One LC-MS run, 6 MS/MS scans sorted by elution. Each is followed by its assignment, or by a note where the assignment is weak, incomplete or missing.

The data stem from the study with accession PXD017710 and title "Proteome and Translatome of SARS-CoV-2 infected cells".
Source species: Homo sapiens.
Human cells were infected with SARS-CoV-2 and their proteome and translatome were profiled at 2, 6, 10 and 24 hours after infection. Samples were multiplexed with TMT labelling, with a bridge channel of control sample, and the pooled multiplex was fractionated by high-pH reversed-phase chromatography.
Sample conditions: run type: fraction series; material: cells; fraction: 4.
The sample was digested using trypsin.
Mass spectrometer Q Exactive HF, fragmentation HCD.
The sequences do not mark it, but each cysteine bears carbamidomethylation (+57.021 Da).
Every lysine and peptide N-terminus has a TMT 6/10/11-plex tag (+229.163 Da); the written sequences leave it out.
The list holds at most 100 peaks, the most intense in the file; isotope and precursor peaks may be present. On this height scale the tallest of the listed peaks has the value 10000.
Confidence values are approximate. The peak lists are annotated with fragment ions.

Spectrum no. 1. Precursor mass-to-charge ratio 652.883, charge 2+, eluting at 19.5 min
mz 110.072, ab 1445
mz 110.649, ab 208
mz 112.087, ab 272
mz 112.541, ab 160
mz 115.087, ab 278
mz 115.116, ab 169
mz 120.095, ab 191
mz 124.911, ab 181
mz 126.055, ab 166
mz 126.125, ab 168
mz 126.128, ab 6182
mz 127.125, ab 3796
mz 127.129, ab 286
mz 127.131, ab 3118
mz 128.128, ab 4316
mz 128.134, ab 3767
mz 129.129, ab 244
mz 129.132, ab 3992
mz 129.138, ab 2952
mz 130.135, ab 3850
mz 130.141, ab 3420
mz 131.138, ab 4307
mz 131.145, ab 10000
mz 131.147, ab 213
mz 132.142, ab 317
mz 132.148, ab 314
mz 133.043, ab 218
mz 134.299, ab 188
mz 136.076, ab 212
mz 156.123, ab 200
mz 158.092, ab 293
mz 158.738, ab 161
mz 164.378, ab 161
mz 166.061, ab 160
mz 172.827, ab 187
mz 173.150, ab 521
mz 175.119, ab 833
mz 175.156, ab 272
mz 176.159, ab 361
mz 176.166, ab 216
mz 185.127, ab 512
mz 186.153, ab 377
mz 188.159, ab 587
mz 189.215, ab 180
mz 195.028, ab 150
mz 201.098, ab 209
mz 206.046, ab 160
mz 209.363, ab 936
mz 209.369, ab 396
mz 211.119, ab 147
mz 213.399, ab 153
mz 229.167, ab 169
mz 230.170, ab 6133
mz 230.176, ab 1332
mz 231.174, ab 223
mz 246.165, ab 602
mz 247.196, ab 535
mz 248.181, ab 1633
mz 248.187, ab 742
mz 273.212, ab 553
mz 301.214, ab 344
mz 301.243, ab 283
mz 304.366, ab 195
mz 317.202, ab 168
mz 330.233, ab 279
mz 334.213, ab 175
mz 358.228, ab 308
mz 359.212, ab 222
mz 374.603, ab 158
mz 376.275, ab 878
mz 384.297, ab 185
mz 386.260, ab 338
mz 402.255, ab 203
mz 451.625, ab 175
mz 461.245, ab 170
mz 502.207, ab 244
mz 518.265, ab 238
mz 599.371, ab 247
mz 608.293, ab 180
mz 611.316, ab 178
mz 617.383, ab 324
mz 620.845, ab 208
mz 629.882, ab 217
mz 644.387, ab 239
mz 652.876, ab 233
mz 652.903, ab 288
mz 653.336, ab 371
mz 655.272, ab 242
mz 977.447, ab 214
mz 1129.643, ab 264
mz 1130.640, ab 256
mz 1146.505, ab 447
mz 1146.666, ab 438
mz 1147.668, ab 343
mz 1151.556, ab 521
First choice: none found

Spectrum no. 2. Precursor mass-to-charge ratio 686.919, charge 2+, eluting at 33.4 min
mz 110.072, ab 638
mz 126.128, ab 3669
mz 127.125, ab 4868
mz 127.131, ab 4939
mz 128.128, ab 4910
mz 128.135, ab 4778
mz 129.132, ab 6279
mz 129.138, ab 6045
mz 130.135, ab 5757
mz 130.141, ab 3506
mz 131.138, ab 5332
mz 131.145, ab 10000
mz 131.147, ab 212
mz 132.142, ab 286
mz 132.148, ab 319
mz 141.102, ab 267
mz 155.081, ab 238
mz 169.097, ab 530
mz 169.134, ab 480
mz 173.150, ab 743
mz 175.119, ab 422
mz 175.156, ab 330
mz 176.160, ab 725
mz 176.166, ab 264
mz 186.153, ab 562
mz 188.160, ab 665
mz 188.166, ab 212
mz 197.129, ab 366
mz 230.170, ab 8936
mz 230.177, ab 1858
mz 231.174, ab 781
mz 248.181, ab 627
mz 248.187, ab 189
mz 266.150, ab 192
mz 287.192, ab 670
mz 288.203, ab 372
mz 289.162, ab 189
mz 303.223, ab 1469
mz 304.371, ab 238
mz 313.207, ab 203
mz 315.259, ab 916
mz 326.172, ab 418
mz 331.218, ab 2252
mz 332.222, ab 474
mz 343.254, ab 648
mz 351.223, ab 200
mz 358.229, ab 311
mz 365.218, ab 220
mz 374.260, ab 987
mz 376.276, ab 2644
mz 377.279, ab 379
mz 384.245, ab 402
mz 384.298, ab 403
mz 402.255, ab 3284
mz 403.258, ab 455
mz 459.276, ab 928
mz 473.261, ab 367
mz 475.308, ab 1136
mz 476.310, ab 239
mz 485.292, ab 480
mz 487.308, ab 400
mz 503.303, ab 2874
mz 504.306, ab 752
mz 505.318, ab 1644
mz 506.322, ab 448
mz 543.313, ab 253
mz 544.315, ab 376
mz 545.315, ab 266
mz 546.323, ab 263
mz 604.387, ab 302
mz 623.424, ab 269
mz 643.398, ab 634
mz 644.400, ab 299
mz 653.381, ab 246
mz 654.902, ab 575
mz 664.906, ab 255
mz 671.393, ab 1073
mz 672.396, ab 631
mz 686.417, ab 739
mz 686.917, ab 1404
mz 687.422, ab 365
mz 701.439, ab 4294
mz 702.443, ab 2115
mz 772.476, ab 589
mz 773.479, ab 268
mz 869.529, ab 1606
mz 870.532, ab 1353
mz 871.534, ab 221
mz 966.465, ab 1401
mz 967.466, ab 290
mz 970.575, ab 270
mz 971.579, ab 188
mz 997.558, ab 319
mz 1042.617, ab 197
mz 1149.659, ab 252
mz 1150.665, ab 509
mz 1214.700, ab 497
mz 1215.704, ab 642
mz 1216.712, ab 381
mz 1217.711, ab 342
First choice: unidentified

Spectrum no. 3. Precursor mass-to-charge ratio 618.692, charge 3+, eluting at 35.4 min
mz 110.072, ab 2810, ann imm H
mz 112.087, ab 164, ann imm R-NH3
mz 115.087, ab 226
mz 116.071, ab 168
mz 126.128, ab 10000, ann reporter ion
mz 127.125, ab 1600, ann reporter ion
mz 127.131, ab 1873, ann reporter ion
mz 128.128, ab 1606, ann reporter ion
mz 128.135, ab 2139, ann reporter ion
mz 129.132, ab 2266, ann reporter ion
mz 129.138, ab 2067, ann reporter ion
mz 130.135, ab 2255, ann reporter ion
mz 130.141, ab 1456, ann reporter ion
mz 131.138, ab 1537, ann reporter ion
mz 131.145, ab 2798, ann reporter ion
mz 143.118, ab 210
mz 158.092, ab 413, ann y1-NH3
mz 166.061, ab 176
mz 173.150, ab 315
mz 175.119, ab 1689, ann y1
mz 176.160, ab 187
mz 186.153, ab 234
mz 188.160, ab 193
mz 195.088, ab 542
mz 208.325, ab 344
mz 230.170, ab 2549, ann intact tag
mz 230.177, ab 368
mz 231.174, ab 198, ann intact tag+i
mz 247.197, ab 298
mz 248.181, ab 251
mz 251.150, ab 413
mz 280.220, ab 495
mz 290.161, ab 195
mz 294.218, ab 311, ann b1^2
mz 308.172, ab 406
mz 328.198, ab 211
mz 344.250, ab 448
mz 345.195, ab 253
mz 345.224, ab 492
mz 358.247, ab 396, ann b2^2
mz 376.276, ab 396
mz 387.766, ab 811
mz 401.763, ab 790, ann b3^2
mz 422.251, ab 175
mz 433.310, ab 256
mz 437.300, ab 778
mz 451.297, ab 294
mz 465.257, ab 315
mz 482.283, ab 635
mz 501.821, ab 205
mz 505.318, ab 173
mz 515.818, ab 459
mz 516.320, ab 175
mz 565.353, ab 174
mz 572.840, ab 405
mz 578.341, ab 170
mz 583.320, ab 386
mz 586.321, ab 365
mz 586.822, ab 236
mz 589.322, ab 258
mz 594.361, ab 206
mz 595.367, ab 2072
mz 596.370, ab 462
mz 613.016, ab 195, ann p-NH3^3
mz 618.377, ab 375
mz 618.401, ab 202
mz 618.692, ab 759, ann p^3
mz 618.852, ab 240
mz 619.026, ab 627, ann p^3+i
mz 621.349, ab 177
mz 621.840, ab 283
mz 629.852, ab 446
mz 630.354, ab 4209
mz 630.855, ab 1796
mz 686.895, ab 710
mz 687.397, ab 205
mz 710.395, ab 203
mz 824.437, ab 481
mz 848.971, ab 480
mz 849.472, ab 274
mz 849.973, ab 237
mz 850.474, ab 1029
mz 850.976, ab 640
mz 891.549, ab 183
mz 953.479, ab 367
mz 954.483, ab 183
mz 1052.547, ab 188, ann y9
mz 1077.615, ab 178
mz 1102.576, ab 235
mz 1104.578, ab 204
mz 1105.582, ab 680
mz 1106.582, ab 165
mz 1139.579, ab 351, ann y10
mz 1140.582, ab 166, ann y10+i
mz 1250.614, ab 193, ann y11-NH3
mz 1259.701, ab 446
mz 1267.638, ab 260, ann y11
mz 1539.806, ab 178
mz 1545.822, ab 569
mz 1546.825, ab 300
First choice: KQSPHENSSLIR [firm]
Cleavages seen: 4 of 11; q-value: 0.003; Protein's organism: Homo sapiens

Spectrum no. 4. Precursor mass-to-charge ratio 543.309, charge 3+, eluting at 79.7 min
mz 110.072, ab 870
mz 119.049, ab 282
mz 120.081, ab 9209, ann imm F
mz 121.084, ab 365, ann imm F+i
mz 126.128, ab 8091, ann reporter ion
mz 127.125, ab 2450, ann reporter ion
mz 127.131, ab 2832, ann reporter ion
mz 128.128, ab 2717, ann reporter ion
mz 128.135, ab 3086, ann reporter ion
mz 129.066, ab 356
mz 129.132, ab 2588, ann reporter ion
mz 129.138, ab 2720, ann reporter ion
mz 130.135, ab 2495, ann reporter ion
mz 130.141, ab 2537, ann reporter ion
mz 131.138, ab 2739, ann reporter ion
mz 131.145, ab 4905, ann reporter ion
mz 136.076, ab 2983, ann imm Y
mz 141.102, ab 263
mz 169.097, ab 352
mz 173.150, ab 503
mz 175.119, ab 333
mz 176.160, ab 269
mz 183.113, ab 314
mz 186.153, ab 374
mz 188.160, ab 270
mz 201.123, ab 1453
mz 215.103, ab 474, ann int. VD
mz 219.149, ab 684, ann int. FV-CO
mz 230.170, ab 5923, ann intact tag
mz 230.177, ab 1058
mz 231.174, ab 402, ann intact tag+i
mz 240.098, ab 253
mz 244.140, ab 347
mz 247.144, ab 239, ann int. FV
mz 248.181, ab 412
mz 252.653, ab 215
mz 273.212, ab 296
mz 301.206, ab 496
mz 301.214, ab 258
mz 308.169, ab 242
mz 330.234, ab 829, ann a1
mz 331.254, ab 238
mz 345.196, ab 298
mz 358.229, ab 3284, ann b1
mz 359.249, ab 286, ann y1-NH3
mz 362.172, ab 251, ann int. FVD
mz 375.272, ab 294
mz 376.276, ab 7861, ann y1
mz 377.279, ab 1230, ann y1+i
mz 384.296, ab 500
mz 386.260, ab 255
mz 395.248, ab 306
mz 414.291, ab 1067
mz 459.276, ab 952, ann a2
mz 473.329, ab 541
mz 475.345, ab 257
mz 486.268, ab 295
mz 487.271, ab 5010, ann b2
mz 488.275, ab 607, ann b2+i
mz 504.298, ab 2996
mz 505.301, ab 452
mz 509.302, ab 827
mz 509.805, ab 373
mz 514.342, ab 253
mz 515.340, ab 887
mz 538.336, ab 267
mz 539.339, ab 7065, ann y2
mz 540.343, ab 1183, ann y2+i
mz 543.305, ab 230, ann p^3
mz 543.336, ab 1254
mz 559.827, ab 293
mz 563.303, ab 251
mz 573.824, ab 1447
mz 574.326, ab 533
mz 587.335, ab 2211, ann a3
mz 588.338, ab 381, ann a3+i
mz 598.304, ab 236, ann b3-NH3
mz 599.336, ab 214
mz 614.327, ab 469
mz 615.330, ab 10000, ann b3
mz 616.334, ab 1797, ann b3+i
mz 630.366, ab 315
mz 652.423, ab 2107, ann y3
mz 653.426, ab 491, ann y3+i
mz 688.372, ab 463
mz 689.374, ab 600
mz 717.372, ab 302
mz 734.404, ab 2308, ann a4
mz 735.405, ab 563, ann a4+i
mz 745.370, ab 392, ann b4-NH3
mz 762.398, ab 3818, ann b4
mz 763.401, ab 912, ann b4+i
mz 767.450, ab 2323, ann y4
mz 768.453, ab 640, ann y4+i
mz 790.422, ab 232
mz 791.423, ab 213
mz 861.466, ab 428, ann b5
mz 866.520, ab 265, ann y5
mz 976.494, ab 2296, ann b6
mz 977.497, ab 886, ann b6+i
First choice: QEQFVDLYK [firm]
Cleavages seen: 8 of 8; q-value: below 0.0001; Protein's organism: Homo sapiens

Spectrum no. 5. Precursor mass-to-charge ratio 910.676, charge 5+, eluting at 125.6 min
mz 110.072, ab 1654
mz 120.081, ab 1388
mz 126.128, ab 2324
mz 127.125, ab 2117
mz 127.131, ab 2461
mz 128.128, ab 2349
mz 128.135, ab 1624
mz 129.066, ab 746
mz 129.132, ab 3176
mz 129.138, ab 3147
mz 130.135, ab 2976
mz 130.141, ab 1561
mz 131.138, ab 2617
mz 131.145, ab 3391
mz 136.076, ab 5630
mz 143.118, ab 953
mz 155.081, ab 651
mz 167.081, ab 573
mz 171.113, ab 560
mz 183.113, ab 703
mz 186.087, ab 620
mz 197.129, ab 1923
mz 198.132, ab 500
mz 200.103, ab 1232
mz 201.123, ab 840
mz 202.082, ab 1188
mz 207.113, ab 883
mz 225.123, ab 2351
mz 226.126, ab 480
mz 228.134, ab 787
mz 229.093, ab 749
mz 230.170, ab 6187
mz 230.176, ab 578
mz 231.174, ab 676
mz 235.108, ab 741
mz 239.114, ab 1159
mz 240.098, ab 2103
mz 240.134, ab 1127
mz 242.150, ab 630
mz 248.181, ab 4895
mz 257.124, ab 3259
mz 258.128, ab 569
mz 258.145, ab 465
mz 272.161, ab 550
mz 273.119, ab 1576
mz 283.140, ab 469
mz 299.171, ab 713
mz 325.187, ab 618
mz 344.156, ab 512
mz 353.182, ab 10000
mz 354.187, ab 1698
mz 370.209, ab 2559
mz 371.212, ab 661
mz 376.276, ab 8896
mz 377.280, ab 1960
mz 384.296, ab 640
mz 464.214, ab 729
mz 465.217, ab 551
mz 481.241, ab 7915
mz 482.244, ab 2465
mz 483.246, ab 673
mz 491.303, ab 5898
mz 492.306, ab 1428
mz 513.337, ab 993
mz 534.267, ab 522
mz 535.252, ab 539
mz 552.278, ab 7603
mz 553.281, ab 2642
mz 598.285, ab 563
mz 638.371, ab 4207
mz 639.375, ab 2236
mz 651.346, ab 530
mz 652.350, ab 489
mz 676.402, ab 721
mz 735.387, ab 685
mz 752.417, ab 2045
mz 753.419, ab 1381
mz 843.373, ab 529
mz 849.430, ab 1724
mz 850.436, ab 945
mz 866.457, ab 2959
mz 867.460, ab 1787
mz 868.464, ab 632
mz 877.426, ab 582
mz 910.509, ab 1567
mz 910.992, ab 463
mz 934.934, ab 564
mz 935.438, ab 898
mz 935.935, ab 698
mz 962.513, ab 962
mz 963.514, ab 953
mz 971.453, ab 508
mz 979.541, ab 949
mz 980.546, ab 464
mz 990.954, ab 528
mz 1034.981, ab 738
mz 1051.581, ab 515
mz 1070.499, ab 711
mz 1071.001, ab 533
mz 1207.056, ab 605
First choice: no peptide assigned

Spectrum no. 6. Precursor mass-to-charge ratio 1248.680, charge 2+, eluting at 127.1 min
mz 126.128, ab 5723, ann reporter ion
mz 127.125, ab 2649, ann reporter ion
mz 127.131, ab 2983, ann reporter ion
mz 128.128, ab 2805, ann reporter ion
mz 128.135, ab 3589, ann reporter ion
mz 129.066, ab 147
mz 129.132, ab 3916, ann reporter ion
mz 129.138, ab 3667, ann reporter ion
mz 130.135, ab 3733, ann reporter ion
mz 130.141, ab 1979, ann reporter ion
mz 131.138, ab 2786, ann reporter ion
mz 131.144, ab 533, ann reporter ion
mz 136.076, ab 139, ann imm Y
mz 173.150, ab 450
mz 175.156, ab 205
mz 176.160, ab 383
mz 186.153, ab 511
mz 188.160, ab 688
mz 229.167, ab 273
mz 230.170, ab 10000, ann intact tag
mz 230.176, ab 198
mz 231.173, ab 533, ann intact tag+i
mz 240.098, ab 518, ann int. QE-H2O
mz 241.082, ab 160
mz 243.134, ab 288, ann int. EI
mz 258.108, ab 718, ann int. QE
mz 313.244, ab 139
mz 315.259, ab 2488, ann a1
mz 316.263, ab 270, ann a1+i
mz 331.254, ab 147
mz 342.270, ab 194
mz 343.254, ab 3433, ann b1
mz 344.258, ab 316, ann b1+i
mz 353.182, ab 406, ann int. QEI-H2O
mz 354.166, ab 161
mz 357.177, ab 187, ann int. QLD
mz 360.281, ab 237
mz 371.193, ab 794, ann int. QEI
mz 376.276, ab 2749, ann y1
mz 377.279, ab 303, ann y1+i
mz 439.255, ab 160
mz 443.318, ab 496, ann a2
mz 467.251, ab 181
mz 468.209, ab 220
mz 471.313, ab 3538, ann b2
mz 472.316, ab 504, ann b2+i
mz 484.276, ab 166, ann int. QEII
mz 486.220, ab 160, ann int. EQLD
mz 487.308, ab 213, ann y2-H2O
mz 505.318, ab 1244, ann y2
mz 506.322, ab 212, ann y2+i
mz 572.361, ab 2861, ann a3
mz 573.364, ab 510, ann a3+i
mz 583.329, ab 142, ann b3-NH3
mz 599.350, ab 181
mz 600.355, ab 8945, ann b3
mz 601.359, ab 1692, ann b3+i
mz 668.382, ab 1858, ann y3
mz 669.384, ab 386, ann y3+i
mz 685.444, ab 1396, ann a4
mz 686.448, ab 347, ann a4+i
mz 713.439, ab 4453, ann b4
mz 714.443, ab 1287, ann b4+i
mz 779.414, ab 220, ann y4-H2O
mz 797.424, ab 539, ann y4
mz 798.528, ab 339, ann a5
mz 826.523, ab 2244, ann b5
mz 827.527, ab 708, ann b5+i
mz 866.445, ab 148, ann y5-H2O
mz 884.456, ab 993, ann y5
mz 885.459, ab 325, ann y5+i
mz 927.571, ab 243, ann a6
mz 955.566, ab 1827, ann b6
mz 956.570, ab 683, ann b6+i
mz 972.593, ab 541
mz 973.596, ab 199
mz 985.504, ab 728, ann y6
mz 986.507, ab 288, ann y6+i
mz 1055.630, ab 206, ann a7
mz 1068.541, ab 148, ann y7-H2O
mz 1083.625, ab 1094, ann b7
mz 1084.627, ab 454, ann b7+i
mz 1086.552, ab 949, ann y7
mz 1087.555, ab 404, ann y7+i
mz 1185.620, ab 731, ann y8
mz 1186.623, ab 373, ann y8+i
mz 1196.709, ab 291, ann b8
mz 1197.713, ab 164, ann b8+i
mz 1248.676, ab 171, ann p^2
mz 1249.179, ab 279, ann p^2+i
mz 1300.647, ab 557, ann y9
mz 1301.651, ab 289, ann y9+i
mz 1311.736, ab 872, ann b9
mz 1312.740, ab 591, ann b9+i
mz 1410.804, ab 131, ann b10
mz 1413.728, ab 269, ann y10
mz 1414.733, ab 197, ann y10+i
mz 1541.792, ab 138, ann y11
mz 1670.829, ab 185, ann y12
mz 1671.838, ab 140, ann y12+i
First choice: IQEIIEQLDVTTSEYEK [firm]
Cleavages seen: 16 of 16; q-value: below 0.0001; Protein's organism: Homo sapiens